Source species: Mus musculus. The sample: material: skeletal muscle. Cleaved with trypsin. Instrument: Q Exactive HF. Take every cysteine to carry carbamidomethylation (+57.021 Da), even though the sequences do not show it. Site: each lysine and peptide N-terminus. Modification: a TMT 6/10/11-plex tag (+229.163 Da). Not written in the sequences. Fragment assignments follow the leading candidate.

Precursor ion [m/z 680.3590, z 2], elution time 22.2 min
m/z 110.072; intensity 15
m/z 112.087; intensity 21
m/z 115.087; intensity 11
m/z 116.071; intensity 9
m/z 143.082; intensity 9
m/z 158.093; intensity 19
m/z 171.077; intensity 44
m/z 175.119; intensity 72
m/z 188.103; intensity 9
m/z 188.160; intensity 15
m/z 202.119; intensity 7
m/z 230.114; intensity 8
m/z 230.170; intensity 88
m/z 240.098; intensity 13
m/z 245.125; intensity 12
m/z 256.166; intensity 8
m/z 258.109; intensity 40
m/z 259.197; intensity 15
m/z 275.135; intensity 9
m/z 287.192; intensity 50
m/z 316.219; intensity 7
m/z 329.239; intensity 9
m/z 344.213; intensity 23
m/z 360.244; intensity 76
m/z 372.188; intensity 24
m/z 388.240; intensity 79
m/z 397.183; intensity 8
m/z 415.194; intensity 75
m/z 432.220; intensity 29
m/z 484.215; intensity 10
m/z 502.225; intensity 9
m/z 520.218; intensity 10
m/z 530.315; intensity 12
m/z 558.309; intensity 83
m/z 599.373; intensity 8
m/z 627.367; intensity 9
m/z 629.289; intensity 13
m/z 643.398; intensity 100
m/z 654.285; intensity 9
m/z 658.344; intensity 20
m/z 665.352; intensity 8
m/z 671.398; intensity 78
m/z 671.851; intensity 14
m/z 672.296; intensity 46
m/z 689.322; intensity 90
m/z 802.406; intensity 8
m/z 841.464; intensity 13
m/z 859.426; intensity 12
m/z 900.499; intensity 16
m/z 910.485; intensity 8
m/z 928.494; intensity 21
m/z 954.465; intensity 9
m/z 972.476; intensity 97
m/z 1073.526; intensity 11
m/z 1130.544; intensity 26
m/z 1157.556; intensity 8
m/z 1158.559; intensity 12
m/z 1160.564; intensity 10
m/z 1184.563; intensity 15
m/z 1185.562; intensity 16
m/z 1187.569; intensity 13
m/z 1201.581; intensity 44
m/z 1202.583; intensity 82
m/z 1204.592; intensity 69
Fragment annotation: y1 +R 175.119; y4 +P[Oxidation]GS 432.220; y7 +P[Oxidation]GS 689.322; y8 +I 802.406; y9 +G 859.426; y10 +P[Oxidation] 972.476; y11 +T 1073.526; b1 +G 287.192; b2 +T 388.240; b4 +P[Oxidation]G 558.309; b5 +I 671.398; b7 +P[Oxidation]G 841.464; b8 +S 928.494; y1-NH3 158.093; y2-NH3 245.125; y4-NH3 415.194; y5-NH3 502.225; y7-NH3 672.296; y10-H2O 954.465; b8-H2O 910.485; a1 259.197; a2 360.244; a4 530.315; a5 643.398; a8 900.499; precursor-NH3++ 671.851; internal P[Oxidation]G-CO 143.082; internal P[Oxidation]G 171.077; internal P[Oxidation]GS-H2O 240.098; internal P[Oxidation]GS 258.109; immonium R-NH3 112.087; cleaved tag 230.170
Top hit: GTP[Oxidation]GIP[Oxidation]GSP[Oxidation]GSR, fair
Observed mass: 1358.703 Da